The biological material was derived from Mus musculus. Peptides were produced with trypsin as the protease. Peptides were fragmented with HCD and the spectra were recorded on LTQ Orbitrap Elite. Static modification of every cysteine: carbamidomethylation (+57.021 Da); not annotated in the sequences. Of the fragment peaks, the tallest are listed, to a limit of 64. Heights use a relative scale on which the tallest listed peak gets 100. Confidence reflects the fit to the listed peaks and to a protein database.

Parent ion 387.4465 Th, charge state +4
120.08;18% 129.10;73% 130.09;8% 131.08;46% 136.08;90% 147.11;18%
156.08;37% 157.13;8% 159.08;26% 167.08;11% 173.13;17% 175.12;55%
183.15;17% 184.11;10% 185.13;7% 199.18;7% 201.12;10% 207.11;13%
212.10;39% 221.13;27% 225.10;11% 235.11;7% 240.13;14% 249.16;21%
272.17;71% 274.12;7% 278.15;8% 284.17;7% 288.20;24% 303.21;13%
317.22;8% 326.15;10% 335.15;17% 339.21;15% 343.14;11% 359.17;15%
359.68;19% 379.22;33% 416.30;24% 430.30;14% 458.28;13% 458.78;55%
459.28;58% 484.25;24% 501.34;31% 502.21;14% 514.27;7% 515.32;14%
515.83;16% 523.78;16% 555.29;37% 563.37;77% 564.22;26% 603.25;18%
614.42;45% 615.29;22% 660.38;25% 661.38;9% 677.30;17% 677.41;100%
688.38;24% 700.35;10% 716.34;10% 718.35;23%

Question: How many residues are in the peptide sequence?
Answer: The peptide is 13 residues long.

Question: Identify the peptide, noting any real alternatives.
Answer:
- TSHYNILYAAEKH 99%

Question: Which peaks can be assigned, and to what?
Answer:
156.08	y1
284.17	y2
207.11	y3(2+)
484.25	y4
555.29	y5
278.15	y5(2+)
718.35	y6
359.68	y6(2+)
326.15	b3
603.25	b5
716.34	b6
700.35	y6-18
136.08	Y immonium

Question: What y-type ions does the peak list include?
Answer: y1, y2, y3, y4, y5 and y6.

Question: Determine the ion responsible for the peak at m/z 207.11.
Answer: m/z 207.11 corresponds to y3(2+), i.e. the last 3 residues (EKH), charge 2+.

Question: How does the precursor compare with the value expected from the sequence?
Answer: Calculation gives m/z 387.4467, hence an error of -0.4 ppm.

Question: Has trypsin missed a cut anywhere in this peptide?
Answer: Total missed: 1 (after K12).